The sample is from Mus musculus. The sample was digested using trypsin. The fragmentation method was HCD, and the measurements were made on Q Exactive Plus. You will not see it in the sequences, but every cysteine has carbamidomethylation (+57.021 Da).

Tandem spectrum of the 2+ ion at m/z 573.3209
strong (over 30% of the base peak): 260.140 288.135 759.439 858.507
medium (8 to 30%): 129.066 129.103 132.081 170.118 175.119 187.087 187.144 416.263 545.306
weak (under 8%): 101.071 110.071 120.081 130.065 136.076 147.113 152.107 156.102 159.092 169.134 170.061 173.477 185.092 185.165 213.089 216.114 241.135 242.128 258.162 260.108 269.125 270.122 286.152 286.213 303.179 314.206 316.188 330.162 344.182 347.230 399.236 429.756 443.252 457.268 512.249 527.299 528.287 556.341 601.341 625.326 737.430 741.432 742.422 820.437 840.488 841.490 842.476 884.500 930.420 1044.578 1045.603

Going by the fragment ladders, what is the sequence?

Charge 2+ and m/z 573.3209 put the neutral mass of the precursor at 1144.627 Da.

We read the y series from the C-terminus, starting from water plus a proton (19.018):
y1 175.119: +156.101 = R
y2 303.179: +128.060 = Q
y3 416.263: +113.084 = L/I
y4 545.306: +129.043 = E
y? 759.439: +214.133 = perhaps L/I + T (order unknown)
y? 858.507: +99.068 = V
y? 1044.578: +186.071 = W
Taking the last y ion from MH+ leaves 101.06 = T

b ladder (N-terminus first), start = proton (1.007):
b2 288.135: +287.128 = perhaps M + R, or T + W (order unknown)
b? 601.341: +313.206 = an unread stretch

These singly charged ions give only part of the sequence: TWV(214.133 Da)ELQR. L stands for leucine or isoleucine, which have the same mass.

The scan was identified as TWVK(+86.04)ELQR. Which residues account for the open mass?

- K(+86.04): calculated 214.132, observed 214.133
Calculated mass 1144.624 Da; observed 1144.627 Da.

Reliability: highly likely, 90%
Ions assigned: 175.119 y1, 303.179 y2, 416.263 y3, 545.306 y4, 759.439 y5, 858.507 y6, 429.756 y6++, 1044.578 y7, 288.135 b2, 601.341 b4, 286.152 y2-NH3, 399.236 y3-NH3, 527.299 y4-H2O, 741.432 y5-H2O, 840.488 y6-H2O, 270.122 b2-H2O, 260.140 a2, 286.213 VK(+86.04)-CO internal, 314.206 VK(+86.04) internal, 316.188 K(+86.04)E-CO internal, 344.182 K(+86.04)E internal, 443.252 VK(+86.04)E internal, 457.268 K(+86.04)EL internal, 101.071 imm. Q, 159.092 imm. W, 841.490 y6-H2O isotope